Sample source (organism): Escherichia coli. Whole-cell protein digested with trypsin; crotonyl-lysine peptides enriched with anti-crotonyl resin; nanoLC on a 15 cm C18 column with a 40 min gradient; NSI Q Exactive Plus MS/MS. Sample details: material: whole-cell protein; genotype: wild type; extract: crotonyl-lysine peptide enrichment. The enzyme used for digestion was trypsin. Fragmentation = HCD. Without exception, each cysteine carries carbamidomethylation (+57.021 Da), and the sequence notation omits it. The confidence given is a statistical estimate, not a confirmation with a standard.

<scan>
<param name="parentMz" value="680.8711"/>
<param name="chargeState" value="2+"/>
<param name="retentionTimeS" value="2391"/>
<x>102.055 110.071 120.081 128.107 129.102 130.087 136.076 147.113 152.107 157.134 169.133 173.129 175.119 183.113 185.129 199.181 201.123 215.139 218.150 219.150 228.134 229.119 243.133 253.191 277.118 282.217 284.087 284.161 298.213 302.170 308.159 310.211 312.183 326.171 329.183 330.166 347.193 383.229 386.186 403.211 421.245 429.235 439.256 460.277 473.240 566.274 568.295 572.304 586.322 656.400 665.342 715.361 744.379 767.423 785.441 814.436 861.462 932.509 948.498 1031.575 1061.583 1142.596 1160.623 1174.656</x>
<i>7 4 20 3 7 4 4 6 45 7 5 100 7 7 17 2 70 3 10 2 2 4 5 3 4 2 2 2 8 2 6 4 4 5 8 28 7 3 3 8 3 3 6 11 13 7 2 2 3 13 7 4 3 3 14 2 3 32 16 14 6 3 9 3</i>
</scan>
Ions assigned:
- a2, 173.129
- b2, 201.123
- y7, 932.509
- b3, 330.166
- imm F, 120.081
- y8, 1031.575
- y6, 785.441
- int. FEK(+68.03), 473.240
- y5, 656.400
- y4, 460.277
- y2, 218.150
- y9, 1160.623
- y3-H2O, 329.183
- y3, 347.193
- imm E, 102.055
- y1-H2O, 129.102
- b2-H2O, 183.113
- int. EK(+68.03)L, 439.256
- y1, 147.113
- int. EK(+68.03)-H2O, 308.159
- int. EK(+68.03), 326.171
- int. LE, 243.133
- y1-NH3, 130.087
- int. EV, 229.119
- int. K(+68.03)L, 310.211
- int. FE, 277.118
- b4, 429.235
- int. EK(+68.03)L-H2O, 421.245
- int. LE-CO, 215.139
- int. FEK(+68.03)L, 586.322
- b9++, 572.304
- int. EK(+68.03)LE, 568.295
- a3, 302.170
- int. K(+68.03)L-CO, 282.217
Suggested sequence: SLEVFEK(+68.03)LEAK
Match confidence: 99%
PTMs: crotonylation on K7
Elemental formula: C63H101N13O20
Theoretical neutral mass: 1359.7286 Da
Cleavages seen: 9 of 10
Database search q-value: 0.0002
From protein: Cell division protein ZapB (zapB, P0AF38)
Measured neutral mass: 1359.728 Da
Order not fixed by the main ion series: S1-L2